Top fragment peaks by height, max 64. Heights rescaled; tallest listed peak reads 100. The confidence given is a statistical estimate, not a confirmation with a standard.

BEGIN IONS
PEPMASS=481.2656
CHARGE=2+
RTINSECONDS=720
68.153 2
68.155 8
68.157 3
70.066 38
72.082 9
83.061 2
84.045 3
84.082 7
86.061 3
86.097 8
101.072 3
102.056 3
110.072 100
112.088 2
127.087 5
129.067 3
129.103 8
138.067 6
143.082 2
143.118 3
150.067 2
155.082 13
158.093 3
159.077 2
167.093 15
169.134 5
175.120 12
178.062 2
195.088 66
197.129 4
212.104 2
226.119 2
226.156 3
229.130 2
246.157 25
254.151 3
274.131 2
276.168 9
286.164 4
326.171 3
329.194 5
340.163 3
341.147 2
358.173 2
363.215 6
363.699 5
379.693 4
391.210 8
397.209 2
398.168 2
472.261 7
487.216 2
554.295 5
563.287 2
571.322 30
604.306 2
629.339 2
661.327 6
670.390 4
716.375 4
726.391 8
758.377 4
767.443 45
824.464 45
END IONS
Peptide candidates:
1. HGPVPVEAR: 99%
Modified residues: none | Chemical formula: C42H68N14O12 | Theoretical neutral mass: 960.5141 Da | Precursor mass error: +2.6 ppm | Explained intensity: 79% | Backbone bonds with an ion: 6 of 8 | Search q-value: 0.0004 | Source protein: Tenascin-X (TNXB, P22105) | Residues: 3339-3347 | Taxon: Homo sapiens | Residues the ladder does not order: P5-E7
Interpreted peaks: 70.066 is imm. P; 72.082 is imm. V; 84.045 is imm. E-18; 102.056 is imm. E; 110.072 is imm. H; 112.088 is imm. R-17; 127.087 is internal GP-28; 155.082 is internal GP; 158.093 is y1-17; 167.093 is a2; 169.134 is internal PV-28; 175.120 is y1; 195.088 is b2; 197.129 is internal PV; 229.130 is y2-17; 246.157 is y2; 254.151 is internal GPV; 274.131 is b3-18; 286.164 is y5(2+); 326.171 is internal PVE; 358.173 is y3-17; 363.215 is a4; 391.210 is b4; 397.209 is internal PVEA; 472.261 is parent-18(2+); 554.295 is y5-17; 571.322 is y5; 670.390 is y6; 716.375 is b7; 767.443 is y7; 824.464 is y8

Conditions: The analysed material came from Homo sapiens. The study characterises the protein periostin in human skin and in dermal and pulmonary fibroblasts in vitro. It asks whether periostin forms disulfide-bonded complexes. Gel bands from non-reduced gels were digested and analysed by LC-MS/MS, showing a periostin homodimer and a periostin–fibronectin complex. Sample details: material: skin; fraction: upper gel band. Proteolysis: trypsin. Setup: Orbitrap Eclipse, HCD.